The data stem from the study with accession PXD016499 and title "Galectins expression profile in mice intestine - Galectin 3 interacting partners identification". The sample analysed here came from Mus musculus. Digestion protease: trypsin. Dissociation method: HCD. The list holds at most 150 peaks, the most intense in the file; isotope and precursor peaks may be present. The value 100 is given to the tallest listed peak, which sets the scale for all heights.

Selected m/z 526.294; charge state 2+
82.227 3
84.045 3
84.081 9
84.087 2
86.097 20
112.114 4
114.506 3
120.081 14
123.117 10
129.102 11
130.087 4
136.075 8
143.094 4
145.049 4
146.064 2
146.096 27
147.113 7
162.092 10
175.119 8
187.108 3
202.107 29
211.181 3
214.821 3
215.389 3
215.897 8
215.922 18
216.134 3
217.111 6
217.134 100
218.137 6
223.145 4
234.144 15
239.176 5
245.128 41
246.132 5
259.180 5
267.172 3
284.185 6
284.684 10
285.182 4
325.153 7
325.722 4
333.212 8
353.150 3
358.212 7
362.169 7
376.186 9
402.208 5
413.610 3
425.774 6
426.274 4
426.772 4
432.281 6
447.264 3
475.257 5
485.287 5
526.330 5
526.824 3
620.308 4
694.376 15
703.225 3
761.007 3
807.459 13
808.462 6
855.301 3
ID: [+26.0157]-AFLFDVVSK - 0.85
Modifications: an acetaldehyde adduct on the N-terminus; Calculated monoisotopic mass: 1050.5750 Da; Bonds covered: 6 of 8
Peak assignments:
  84.081 imm K-NH3
  86.097 imm L/I
  120.081 imm F
  129.102 y1-H2O
  130.087 y1-NH3
  147.113 y1
  187.108 int VS
  216.134 y2-H2O
  217.134 a2
  218.137 a2+i
  234.144 y2
  245.128 b2
  246.132 b2+i
  333.212 y3
  358.212 b3
  362.169 int FDV
  376.186 int LFD
  432.281 y4
  475.257 int LFDV
  620.308 b5
  694.376 y6
  807.459 y7
  808.462 y7+i